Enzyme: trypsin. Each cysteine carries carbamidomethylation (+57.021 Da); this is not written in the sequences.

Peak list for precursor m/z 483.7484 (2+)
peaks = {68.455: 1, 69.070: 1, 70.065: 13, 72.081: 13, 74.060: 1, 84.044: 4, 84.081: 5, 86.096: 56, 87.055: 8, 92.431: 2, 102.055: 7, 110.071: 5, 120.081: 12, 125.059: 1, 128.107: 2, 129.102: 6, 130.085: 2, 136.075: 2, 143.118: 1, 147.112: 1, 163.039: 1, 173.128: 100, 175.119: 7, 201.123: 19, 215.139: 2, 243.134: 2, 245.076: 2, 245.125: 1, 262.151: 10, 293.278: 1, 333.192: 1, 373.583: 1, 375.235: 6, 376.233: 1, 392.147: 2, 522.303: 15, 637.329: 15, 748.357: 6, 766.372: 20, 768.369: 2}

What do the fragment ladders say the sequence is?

Precursor (2+) at m/z 483.7484: neutral mass 965.482 Da.

y-ion ladder, read starting at the C-terminus, from H2O plus a proton (19.018):
y1 175.119: +156.101 = R
y2 262.151: +87.032 = S
y3 375.235: +113.084 = L/I
y4 522.303: +147.068 = F
y5 637.329: +115.026 = D
y6 766.372: +129.043 = E
Gap from the last y ion to MH+: 200.12 = a gap that may be L/I + S, or T + V (this step gives no order)

Partial sequence: (200.12 Da)EDFLSR. Any L could be I.

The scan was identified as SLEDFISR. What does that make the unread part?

200.12 Da is SL, whose residues add up to 200.116.
Calculated mass 965.482 Da; observed 965.482 Da.

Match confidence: confident
Explained peaks: 175.119 is y1; 262.151 is y2; 375.235 is y3; 522.303 is y4; 637.329 is y5; 766.372 is y6; 201.123 is b2; 245.125 is y2-NH3; 748.357 is y6-H2O; 173.128 is a2; 215.139 is int(LE-CO); 243.134 is int(LE); 245.076 is int(ED); 392.147 is int(EDF); 84.044 is immonium E-H2O; 86.096 is immonium L/I; 102.055 is immonium E; 120.081 is immonium F